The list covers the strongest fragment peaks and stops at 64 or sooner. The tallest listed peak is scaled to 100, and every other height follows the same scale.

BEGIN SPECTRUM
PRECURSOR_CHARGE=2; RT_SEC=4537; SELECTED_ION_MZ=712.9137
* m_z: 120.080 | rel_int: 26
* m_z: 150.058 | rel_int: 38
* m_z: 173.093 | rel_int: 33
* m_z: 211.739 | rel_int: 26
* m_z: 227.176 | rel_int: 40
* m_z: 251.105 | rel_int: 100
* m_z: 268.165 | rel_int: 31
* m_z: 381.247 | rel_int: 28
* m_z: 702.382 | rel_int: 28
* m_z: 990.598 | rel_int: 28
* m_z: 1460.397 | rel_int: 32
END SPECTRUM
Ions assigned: 150.06: y1 | 173.09: internal-AT | 227.18: b2 | 251.11: y2 | 268.17: internal-PGL | 381.25: internal-PGLL | 702.38: y7 | 990.60: b10
Rank 1: ILAQTPVPGLLATM [very likely, 90%]
Modifications: none
Calculated monoisotopic mass: 1423.8109 Da
Intensity explained: 80%
Backbone bonds with an ion: 5 of 13
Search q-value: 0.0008
Protein's organism: Saccharomyces cerevisiae
Cleavage: one end was not made by the enzyme

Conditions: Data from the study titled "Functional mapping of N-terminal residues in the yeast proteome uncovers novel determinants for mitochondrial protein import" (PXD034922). Taxonomy: Saccharomyces cerevisiae. Experimental condition: strain: BY4741; material: cells; genotype: ARD1-protein A tagged; treatment: bait Ard1p (NatA); extract: IgG affinity purification of translating ribosomes (sel-TRAP). The digest was prepared with trypsin. Acquired on Q Exactive with HCD.